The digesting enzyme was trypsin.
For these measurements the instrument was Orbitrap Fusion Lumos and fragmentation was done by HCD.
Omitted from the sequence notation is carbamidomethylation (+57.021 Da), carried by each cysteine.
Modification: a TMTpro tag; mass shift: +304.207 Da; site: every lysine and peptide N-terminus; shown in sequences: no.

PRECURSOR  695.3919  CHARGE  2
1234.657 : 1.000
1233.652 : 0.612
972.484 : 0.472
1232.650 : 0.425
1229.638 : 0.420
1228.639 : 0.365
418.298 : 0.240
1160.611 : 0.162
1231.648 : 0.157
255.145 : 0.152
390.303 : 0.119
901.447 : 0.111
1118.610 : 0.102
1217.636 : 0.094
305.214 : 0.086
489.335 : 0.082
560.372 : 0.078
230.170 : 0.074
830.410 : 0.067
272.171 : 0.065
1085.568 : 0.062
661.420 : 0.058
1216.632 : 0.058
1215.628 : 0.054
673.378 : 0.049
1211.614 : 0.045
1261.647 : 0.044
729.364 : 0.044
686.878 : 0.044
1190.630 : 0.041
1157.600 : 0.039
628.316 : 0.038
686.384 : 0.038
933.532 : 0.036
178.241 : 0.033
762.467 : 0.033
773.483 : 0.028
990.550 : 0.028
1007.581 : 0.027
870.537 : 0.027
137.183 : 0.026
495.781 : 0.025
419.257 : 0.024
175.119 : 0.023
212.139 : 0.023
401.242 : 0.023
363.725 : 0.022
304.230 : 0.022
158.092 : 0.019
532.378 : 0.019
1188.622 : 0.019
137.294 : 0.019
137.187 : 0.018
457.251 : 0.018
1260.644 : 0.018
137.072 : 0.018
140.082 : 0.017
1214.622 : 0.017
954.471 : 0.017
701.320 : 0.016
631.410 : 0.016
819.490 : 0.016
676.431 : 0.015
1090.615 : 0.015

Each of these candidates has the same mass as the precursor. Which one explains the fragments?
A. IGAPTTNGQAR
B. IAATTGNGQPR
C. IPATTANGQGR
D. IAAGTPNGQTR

B

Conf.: near certain, 99%
Ion assignments: {"175.119": "y1", "272.171": "y2", "457.251": "y4", "628.316": "y6", "729.364": "y7", "830.410": "y8", "901.447": "y9", "972.484": "y10", "418.298": "b1", "489.335": "b2", "560.372": "b3", "661.420": "b4", "762.467": "b5", "819.490": "b6", "933.532": "b7", "990.550": "b8", "1118.610": "b9", "158.092": "y1-17", "255.145": "y2-17", "954.471": "y10-18", "390.303": "a1", "532.378": "a3", "1090.615": "a9", "686.384": "prec-18^2", "686.878": "prec-17^2", "305.214": "tag ion"}